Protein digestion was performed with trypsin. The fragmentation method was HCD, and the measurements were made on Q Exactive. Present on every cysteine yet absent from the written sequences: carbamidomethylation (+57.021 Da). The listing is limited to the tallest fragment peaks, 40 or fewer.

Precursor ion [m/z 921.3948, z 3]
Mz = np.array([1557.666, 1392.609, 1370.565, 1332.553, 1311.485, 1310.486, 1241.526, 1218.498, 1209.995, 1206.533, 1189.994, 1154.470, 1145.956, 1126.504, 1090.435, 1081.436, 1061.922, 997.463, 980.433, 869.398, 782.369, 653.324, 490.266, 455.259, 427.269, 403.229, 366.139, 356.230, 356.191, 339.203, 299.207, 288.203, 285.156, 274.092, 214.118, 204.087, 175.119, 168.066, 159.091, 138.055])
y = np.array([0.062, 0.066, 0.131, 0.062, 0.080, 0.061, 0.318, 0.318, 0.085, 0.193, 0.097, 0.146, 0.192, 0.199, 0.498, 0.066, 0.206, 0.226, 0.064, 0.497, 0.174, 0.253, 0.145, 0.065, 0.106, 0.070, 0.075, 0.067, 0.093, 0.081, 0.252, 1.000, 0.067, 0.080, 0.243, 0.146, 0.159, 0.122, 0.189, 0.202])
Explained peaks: 175.12 is y1 +R, 288.20 is y2 +I, 403.23 is y3 +D, 490.27 is y4 +S, 653.32 is y5 +Y, 782.37 is y6 +E, 869.40 is y7 +S, 997.46 is y8 +Q, 1126.50 is y9 +E, 1241.53 is y10 +D, 1370.57 is y11 +E, 1061.92 is y18++, 1090.44 is y19++ +G, 1154.47 is y20++ +Q, 1189.99 is y21++ +A, 1218.50 is y22++ +G, 214.12 is b3 +VGG, 455.26 is b6 +LGA, 1206.53 is b14, 1392.61 is b15 +W, 980.43 is y8-NH3, 1081.44 is y19-H2O++, 1145.96 is y20-NH3++, 1210.00 is y22-NH3++, 427.27 is a6, 285.16 is int(GGLG), 159.09 is immonium W
Peptide call: VGGLGAQGPSGSSEWEDEQSEYSDIR with a sodium ion in place of a proton (+21.982 Da); the site is not settled, probability 90%